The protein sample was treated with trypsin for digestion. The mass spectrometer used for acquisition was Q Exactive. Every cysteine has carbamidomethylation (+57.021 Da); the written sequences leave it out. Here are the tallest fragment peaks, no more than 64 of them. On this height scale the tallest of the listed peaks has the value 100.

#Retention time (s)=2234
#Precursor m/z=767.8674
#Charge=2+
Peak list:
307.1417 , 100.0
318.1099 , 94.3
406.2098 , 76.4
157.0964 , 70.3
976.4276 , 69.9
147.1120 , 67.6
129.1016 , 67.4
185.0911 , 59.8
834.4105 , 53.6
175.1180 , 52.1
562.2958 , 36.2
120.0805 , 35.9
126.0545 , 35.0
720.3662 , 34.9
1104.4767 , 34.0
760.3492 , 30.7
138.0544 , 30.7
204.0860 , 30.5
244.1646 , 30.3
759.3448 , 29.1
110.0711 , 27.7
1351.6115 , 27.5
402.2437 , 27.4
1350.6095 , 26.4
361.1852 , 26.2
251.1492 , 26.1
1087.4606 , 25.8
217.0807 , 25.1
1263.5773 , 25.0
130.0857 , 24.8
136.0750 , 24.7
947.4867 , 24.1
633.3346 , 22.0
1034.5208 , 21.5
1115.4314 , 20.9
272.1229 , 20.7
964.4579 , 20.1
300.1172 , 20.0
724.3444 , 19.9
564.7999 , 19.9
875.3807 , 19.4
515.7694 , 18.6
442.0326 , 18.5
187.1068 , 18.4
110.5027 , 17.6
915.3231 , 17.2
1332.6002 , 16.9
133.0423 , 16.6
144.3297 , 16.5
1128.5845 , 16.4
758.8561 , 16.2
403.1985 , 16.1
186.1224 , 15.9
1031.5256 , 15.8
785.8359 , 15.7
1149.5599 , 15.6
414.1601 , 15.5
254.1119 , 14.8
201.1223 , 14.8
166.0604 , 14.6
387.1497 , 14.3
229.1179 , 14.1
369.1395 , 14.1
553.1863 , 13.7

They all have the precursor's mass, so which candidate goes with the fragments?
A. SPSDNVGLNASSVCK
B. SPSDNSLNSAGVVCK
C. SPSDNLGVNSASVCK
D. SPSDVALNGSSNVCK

B fits best. Matching the b and y ions to the spectrum gives 10 for A, 14 for B, 10 for C and 9 for D.

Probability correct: 0.90
Fragment assignments: y1 at 147.1120; y2 at 307.1417; y3 at 406.2098; y5 at 562.2958; y6 at 633.3346; y7 at 720.3662; y8 at 834.4105; y9 at 947.4867; y10 at 1034.5208; y13 at 1350.6095; y14++ at 724.3444; b2 at 185.0911; b3 at 272.1229; b4 at 387.1497; y1-H2O at 129.1016; y1-NH3 at 130.0857; y13-H2O at 1332.6002; b3-H2O at 254.1119; b4-H2O at 369.1395; a2 at 157.0964; prec-H2O++ at 758.8561; prec-NH3++ at 759.3448; int. SL at 201.1223; int. PSD at 300.1172; int. PSDN at 414.1601; immonium C(cam) at 133.0423; y13 isotope at 1351.6115